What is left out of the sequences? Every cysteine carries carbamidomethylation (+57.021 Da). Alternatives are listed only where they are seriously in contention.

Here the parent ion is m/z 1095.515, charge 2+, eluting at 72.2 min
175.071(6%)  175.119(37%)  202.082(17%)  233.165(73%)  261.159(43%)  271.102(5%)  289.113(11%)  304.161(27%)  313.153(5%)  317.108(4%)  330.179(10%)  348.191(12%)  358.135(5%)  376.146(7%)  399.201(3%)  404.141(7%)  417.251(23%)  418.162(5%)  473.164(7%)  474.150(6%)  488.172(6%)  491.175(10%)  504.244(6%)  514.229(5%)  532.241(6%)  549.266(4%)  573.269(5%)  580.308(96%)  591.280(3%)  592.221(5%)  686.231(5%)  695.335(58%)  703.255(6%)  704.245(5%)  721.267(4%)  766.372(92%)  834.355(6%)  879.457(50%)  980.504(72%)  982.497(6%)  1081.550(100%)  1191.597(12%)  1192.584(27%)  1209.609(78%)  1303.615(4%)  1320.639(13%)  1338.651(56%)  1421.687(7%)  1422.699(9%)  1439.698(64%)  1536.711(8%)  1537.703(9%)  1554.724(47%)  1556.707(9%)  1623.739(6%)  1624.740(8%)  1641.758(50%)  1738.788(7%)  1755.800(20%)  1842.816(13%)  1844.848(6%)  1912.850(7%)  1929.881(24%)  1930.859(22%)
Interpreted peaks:
175.12	y1
304.16	y2
580.31	y4
695.34	y5
766.37	y6
879.46	y7
980.50	y8
1081.55	y9
1209.61	y10
1338.65	y11
1439.70	y12
1554.72	y13
1641.76	y14
1755.80	y15
1929.88	y17
261.16	b2
348.19	b3
549.27	b5
1191.60	y10-H2O
1192.58	y10-NH3
1320.64	y11-H2O
1421.69	y12-H2O
1536.71	y13-H2O
1537.70	y13-NH3
1623.74	y14-H2O
1624.74	y14-NH3
1738.79	y15-NH3
1912.85	y17-NH3
330.18	b3-H2O
532.24	b5-NH3
834.36	b8-H2O
233.17	a2
175.07	int SS
202.08	int SN
271.10	int SSN-H2O
289.11	int SSN
317.11	int NSD
376.15	int SSNS
404.14	int SNSD
1422.70	y12-H2O isotope
Ranked matches:
* FLSSNSDTEQTTLADYIER (0.99)
Modified residues: none
Elemental formula: C93H144N24O37
Monoisotopic mass: 2189.0124 Da
Bond coverage: 16 of 18
Source protein: Histidine kinase/HSP90-like ATPase domain-containing protein (DPMN_005153, A0A9D4MS56)
Species: Dreissena polymorpha

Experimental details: Source species: Dreissena polymorpha. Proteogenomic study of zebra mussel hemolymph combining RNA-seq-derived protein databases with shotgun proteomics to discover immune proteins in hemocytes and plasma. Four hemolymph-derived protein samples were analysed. The sample was digested using trypsin. Source instrument: Q Exactive.